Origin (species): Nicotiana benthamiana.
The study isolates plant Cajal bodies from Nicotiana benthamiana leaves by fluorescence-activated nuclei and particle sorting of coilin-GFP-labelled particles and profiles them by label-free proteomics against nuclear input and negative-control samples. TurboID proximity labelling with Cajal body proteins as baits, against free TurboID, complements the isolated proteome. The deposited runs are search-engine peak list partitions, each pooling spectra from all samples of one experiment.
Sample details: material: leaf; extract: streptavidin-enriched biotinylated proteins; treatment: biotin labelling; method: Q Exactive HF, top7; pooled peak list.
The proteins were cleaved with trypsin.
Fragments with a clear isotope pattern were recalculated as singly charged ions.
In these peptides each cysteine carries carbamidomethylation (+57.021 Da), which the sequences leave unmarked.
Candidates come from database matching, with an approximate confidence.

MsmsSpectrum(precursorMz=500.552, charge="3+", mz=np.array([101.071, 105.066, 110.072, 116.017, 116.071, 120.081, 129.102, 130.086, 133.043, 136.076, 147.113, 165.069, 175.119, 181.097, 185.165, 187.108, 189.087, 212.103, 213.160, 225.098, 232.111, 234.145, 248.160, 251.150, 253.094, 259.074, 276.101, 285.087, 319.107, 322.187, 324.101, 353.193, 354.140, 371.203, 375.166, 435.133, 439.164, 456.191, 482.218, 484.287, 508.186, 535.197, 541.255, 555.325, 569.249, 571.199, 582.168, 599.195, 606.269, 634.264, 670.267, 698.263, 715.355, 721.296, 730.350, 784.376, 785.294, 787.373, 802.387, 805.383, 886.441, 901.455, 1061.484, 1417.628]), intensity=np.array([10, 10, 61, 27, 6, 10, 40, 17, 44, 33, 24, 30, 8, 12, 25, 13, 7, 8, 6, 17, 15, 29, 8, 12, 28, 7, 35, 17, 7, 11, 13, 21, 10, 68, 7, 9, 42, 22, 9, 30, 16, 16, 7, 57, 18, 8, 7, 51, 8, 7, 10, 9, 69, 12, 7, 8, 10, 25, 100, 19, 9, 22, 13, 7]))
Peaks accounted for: 802.387 -> y7 | 715.355 -> y6 | 371.203 -> y3 | 110.072 -> immonium H | 555.325 -> y5 | 599.195 -> b4 | 133.043 -> immonium C(cam) | 439.164 -> b3 | 129.102 -> y1-H2O | 276.101 -> b2 | 136.076 -> immonium Y | 484.287 -> y4 | 234.145 -> y2 | 147.113 -> y1 | 901.455 -> y8 | 353.193 -> y3-H2O | 225.098 -> int HS | 130.086 -> y1-NH3 | 535.197 -> b4-CH4SO | 324.101 -> int YC | 1061.484 -> y9 | 187.108 -> int VS | 251.150 -> int IH | 721.296 -> b6-CH4SO | 322.187 -> int AIH | 101.071 -> immonium Q | 670.267 -> a5 | 785.294 -> b6 | 482.218 -> int CAIH | 698.263 -> b5 | 571.199 -> a4 | 784.376 -> y7-H2O | 212.103 -> b2-CH4SO | 375.166 -> b3-CH4SO | 319.107 -> int SCA | 582.168 -> b4-NH3 | 259.074 -> b2-NH3 | 634.264 -> b5-CH4SO
Proposed peptides: {"M[+15.9949]QYCVSCAIHSK": "99%"}
Modifications: oxidation on M1
Chemical formula: C61H98N18O20S3
Calculated mass: 1498.6367 Da
Matched intensity: 72%
Cleavages seen: 10 of 11
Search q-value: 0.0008
Stretches of unproven order: M1-Q2